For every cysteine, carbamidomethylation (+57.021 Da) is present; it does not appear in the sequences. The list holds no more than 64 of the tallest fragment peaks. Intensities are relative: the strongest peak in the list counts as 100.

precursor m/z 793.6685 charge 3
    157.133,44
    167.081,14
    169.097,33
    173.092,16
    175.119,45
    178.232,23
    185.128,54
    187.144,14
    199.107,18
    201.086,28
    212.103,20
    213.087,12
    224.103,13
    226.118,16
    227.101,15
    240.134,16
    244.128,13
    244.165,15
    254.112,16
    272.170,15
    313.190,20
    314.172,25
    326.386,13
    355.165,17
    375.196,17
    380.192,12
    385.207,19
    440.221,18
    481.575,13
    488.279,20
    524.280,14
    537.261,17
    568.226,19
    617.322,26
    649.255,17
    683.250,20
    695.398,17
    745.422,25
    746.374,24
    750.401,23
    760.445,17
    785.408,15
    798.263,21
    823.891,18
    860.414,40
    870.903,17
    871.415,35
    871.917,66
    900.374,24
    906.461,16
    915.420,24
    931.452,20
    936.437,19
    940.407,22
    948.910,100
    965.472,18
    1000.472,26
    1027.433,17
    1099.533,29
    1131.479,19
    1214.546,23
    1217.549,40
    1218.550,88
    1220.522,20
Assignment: ALEAPPEEDDDVS(ph)ANEELAER
Conf.: 99%
Could also be: none
Modified residues: phosphorylation on S13 | Theoretical neutral mass: 2377.9799 Da | Explained intensity: 37% | Cleavages seen: 10 of 20 | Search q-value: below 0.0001 | Observed mass: 2377.984 Da
Fragment assignments:
- 175.119: y1+
- 375.196: y3+
- 488.279: y4+
- 617.322: y5+
- 746.374: y6+
- 860.414: y7+
- 931.452: y8+
- 185.128: b2+
- 314.172: b3+
- 385.207: b4+
- 1000.472: y9-H3PO4+
- 1099.533: y10-H3PO4+
- 1214.546: y11-H3PO4+
- 900.374: y16-H3PO4++
- 948.910: y17-H3PO4++
- 157.133: a2+
- 568.226: int(PPEED)
- 683.250: int(PPEEDD)

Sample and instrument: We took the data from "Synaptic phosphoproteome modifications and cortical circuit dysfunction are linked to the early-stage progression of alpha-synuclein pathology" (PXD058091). Organism: Mus musculus. The sample: strain: C57; material: sensorimotor cortex homogenate; treatment: alpha-synuclein preformed fibrils; time: 3 months post-injection; extract: phosphopeptide enrichment (PolyMAC). Protein digestion was performed with trypsin. Spectra were acquired by HCD fragmentation; the instrument was Orbitrap Fusion Lumos.